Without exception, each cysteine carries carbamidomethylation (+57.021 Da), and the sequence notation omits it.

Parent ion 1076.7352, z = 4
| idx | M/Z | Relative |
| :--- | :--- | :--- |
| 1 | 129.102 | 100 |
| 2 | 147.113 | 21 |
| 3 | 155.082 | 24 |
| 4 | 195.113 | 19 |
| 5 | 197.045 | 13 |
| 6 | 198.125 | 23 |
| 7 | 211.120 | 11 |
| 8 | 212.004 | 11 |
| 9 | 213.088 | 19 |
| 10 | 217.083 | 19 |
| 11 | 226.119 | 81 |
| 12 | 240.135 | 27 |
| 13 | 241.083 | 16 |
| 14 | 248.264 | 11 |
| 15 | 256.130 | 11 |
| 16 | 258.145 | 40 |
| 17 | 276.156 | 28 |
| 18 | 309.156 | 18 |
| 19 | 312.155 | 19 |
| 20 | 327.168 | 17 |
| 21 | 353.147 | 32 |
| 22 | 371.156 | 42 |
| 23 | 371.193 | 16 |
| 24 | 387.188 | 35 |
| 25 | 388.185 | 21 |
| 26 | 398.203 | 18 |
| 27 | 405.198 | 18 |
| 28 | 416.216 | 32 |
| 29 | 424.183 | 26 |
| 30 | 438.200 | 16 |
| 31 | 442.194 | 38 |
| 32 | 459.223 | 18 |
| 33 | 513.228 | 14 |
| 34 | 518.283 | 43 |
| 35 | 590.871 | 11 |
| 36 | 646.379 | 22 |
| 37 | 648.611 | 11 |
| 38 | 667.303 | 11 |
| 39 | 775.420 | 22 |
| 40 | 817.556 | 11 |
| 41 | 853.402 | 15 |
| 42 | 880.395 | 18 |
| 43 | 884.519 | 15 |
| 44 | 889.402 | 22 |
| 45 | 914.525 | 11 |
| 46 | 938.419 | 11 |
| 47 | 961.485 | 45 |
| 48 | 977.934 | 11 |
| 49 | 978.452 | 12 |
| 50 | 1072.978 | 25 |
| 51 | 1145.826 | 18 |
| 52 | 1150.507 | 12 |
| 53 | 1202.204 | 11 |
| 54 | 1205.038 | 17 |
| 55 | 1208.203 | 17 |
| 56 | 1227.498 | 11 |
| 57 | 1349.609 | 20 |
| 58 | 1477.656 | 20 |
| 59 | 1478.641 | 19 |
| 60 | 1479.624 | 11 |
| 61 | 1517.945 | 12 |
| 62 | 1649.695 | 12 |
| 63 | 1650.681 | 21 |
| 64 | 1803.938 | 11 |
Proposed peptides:
1) (carb)-KTDAPQPDVKEEEEEKEEEKDKGDEEEEGEEKLEEK - very likely, 90%
Share of listed intensity explained: 46%
Backbone bonds with an ion: 12 of 35
Species: Homo sapiens
Measured neutral mass: 4302.912 Da
Assigned peaks: {"y1-H2O": 129.102, "y1": 147.113, "b2-NH3": 256.130, "y2-H2O": 258.145, "y2": 276.156, "int PDV": 312.155, "b3-NH3": 371.156, "y3-H2O": 387.188, "b3": 388.185, "y3": 405.198, "int PQPD": 438.200, "b4-NH3": 442.194, "b4": 459.223, "y4": 518.283, "y5": 646.379, "b6-NH3": 667.303, "y6": 775.420, "y15-H2O++": 880.395, "y15++": 889.402, "y8": 961.485, "b9-NH3": 978.452, "y12": 1477.656, "y14": 1649.695}

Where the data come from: Sample source (organism): Homo sapiens. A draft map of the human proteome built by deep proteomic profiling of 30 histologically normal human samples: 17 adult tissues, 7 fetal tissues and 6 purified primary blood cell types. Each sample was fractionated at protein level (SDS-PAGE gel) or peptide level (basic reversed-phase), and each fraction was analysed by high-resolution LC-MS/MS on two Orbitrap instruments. The sample: clinical group: histologically normal; time: fetal; material: testis; extract: basic reversed-phase peptide fractionation; method: basic reversed-phase fractionation, LTQ Orbitrap Elite; fraction: 13. The peptides result from digestion with trypsin. Fragmentation = HCD.